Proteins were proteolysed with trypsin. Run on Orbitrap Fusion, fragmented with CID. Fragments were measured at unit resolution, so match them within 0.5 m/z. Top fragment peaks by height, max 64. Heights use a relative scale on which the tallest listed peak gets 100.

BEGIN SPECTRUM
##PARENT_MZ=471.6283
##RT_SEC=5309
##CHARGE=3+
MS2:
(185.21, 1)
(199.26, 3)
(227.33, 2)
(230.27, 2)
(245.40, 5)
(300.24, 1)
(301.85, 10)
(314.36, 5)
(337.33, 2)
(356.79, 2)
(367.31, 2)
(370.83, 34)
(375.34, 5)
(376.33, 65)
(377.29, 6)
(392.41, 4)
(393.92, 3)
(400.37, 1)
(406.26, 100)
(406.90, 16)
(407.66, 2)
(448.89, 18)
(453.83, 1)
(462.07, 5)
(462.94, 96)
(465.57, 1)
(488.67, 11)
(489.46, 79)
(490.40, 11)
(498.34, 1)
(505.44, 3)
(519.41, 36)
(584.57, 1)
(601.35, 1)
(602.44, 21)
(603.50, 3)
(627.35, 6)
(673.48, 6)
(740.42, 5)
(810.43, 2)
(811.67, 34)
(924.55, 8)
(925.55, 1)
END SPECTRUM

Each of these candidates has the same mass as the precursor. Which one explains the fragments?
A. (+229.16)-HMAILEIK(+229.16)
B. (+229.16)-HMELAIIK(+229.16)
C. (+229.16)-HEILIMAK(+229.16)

Answer: B, (+229.16)-HMELAIIK(+229.16). b and y ions matched: 8 for A, 19 for B and 3 for C.

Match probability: 0.99
Fragment annotation: y2(2+) (245.40), y3(2+) (301.85), b3(2+) (314.36), y4(2+) (337.33), b1 (367.31), b4(2+) (370.83), y1 (376.33), y1+i (377.29), y5(2+) (393.92), b5(2+) (406.26), b6(2+) (462.94), y2 (489.46), y2+i (490.40), b2 (498.34), b7(2+) (519.41), y3 (602.44), y3+i (603.50), b3 (627.35), y4 (673.48), b4 (740.42), b6 (924.55), b6+i (925.55)